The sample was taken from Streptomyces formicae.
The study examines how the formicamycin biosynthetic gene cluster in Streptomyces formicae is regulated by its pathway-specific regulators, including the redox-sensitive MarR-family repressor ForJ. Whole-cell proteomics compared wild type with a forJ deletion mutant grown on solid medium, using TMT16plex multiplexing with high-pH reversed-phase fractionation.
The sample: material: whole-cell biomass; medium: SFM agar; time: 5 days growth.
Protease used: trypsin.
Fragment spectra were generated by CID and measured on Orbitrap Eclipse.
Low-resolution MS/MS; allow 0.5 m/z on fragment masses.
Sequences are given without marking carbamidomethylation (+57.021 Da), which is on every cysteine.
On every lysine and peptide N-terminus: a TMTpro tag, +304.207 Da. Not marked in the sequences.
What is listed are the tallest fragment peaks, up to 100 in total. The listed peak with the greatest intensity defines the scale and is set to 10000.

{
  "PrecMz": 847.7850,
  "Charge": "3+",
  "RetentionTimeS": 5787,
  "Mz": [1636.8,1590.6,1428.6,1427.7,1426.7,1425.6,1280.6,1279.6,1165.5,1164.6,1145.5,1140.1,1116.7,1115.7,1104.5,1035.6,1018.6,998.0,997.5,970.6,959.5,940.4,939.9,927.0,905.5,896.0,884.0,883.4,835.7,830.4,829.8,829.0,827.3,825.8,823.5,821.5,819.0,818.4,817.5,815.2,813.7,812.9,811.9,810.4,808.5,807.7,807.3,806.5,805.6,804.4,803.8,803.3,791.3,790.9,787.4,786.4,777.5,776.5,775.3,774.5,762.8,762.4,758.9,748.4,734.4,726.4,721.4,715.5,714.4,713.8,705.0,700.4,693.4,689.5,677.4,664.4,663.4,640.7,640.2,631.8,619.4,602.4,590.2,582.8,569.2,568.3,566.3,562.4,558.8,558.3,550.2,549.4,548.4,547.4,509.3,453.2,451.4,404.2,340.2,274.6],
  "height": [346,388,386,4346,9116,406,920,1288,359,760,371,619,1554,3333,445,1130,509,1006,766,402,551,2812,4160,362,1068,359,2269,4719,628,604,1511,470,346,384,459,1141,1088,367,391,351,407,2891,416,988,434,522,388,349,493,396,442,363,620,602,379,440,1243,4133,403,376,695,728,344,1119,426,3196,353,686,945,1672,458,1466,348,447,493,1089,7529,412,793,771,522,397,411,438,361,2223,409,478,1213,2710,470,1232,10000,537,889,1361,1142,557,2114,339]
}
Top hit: VSADATWEDFPLEIDPK
Conf.: near certain
Other candidates: none
Elemental formula: C104[13C]14H179N21[15N]4O36 | Explained intensity: 60% | Bonds covered: 14 of 16 | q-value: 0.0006 | Source protein: Fumarate reductase iron-sulfur subunit (KY5_4958c, A0A291QEN2) | Position in protein: 36-52 | Organism: Streptomyces formicae | Measured neutral mass: 2540.333 Da | Specificity: one end was not made by the enzyme
Peak assignments:
- b1, 404.2
- y1, 451.4
- y5(2+), 453.2
- y2, 548.4
- y2 isotope, 549.4
- y7(2+), 558.3
- b3, 562.4
- b8(2+), 582.8
- y3, 663.4
- y3 isotope, 664.4
- b4, 677.4
- y9(2+), 689.5
- b10(2+), 713.8
- b5, 748.4
- b11(2+), 762.4
- y4, 776.5
- y4 isotope, 777.5
- b12(2+), 819.0
- a6, 821.5
- b13(2+), 883.4
- y5, 905.5
- b14(2+), 939.9
- b15(2+), 997.5
- b7, 1035.6
- y7, 1115.7
- y7 isotope, 1116.7
- b8, 1164.6
- b8 isotope, 1165.5
- b9, 1279.6
- b9 isotope, 1280.6
- b10, 1426.7
- b10 isotope, 1427.7
- b12, 1636.8